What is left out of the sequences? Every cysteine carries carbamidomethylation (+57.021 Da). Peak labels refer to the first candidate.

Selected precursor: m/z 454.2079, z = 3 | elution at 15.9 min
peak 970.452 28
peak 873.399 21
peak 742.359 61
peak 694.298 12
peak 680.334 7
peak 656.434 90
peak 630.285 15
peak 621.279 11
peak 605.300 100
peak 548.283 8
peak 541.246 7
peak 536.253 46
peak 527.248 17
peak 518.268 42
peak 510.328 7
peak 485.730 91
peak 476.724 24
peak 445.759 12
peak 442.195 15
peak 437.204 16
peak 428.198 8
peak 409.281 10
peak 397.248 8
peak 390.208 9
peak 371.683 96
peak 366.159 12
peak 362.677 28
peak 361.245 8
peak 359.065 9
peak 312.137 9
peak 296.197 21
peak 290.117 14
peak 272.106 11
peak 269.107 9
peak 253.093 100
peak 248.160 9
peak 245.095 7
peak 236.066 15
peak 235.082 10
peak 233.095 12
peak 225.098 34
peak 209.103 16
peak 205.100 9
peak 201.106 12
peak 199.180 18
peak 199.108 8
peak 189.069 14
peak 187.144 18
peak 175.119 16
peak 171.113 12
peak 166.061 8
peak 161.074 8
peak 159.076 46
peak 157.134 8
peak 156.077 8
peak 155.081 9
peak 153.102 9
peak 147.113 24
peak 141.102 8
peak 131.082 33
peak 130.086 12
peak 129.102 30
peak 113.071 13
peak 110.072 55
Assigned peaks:
mz,ion
175.119,y1
390.208,y4
518.268,y6
605.300,y7
742.359,y8
371.683,y8++
873.399,y9
437.204,y9++
970.452,y10
485.730,y10++
536.253,y11++
630.285,y13++
159.076,b2
290.117,b3
362.677,y8-H2O++
428.198,y9-H2O++
476.724,y10-H2O++
527.248,y11-H2O++
621.279,y13-H2O++
272.106,b3-H2O
131.082,a2
161.074,internal GM-CO
171.113,internal TP-CO
189.069,internal GM
199.108,internal TP
205.100,internal MT-CO
225.098,internal HS
233.095,internal MT
269.107,internal MH
366.159,internal PMH
110.072,Imm-H
Putative peptide: TGMTPMHSGAAGSR
P(correct): 0.99
PTMs: none
Formula: C53H89N19O19S2
Explained intensity: 62%
Bond coverage: 10 of 13
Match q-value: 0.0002
Observed mass: 1359.602 Da

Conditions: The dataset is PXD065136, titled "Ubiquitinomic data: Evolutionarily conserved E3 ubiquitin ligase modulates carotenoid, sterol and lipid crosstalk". In terms of species, the sample is from Phaffia rhodozyma. Conditions of this sample: strain: CBS 6938; material: cells; time: 12 h culture; extract: K-ε-GG ubiquitin remnant peptide enrichment. The digesting enzyme was trypsin. The instrument was Q Exactive HF-X, and the fragmentation method was HCD.